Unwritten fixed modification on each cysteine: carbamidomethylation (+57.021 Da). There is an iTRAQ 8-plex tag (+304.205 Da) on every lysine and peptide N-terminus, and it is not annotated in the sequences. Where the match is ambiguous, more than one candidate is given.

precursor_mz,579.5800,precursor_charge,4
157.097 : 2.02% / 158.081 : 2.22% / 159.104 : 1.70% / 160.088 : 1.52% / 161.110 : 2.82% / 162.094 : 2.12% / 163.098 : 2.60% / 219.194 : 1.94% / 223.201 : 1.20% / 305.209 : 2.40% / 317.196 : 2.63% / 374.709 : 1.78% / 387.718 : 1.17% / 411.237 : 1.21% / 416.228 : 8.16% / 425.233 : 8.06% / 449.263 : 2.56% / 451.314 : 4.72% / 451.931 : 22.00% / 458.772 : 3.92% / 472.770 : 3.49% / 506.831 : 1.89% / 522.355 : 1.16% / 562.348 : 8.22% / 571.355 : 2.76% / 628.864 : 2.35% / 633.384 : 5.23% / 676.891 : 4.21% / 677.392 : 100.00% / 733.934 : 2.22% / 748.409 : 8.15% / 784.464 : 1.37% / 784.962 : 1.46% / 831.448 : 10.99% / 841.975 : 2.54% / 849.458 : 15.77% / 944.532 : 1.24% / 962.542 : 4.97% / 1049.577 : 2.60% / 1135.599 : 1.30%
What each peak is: y1 = 451.314 | y3²⁺ = 506.831 | y4²⁺ = 571.355 | y5²⁺ = 628.864 | y6²⁺ = 677.392 | y6³⁺ = 451.931 | y7²⁺ = 733.934 | y8²⁺ = 784.464 | y9²⁺ = 841.975 | b2 = 449.263 | b3 = 562.348 | b4 = 633.384 | b5 = 748.409 | b6 = 849.458 | b7 = 962.542 | b6-H2O = 831.448 | b7-H2O = 944.532 | intact tag = 305.209 | y8²⁺ 13C = 784.962
Proposed sequence: GSLADTIPDEKEK (90%)
Mods: only the fixed ones
Intensity explained: 78%
Observed mass: 2314.291 Da
Residues whose order the peaks leave open: G1-S2, K11-E12

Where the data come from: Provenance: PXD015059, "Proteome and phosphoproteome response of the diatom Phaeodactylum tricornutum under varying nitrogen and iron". Origin (species): Phaeodactylum tricornutum. Experimental condition: material: cells. Proteins were proteolysed with trypsin. Data acquired on LTQ Orbitrap Velos.